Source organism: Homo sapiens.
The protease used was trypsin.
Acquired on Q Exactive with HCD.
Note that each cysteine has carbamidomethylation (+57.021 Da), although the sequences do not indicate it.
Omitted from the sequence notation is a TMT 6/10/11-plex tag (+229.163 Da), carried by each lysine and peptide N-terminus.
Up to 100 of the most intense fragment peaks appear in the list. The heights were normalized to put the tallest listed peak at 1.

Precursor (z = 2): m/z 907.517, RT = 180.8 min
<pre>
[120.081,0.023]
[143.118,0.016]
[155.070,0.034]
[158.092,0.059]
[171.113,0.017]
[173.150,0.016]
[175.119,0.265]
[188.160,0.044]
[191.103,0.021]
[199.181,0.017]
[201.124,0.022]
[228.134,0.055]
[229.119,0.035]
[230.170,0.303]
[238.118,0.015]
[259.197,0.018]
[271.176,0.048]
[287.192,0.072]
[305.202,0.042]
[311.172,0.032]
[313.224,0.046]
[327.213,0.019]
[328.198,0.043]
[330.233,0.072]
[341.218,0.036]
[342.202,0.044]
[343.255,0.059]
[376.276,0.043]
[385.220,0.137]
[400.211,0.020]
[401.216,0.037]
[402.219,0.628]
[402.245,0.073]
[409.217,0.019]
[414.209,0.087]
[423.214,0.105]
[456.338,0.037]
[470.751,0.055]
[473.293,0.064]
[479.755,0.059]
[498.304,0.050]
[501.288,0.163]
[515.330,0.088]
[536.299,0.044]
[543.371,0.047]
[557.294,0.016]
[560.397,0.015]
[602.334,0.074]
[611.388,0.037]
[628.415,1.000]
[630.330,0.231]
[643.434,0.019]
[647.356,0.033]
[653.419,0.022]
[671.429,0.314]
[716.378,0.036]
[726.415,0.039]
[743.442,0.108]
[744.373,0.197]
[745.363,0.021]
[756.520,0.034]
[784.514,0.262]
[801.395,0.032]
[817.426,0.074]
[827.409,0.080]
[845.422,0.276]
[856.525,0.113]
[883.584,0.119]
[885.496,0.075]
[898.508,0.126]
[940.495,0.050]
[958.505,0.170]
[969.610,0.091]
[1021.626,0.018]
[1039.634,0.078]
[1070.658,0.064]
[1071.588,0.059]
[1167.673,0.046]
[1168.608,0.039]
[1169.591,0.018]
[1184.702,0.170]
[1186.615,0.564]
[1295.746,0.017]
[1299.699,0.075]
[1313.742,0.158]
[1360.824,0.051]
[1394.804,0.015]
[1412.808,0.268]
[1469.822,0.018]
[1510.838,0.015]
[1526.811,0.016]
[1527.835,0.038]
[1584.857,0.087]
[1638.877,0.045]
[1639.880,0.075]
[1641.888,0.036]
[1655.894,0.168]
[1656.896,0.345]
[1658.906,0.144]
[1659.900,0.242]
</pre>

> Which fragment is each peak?
175.119: y1
402.245: y4
515.330: y5
628.415: y6
743.442: y7
856.525: y8
969.610: y9
1070.658: y10
1184.702: y11
1313.742: y12
1527.835: y14
287.192: b1
402.219: b2
501.288: b3
630.330: b4
744.373: b5
845.422: b6
958.505: b7
1071.588: b8
1186.615: b9
1299.699: b10
158.092: y1-17
271.176: y2-17
327.213: y3-18
328.198: y3-17
385.220: y4-17
498.304: y5-17
611.388: y6-17
726.415: y7-17
1167.673: y11-17
1394.804: y13-18
827.409: b6-18
940.495: b7-18
1168.608: b9-18
1169.591: b9-17
259.197: a1
473.293: a3
602.334: a4
716.378: a5
817.426: a6
898.508: precursor-18^2+
143.118: internal LG-28
171.113: internal LG
201.124: internal VE-28
228.134: internal LGG
229.119: internal VE
341.218: internal ILGG
342.202: internal ILD
230.170: intact tag

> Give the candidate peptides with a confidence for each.
GDVENTILDILGGLR (prob. 99%)

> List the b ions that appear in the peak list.
b1, b2, b3, b4, b5, b6, b7, b8, b9 and b10.

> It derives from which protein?
GMP reductase 1 (GMPR, P36959), residues 299 to 313.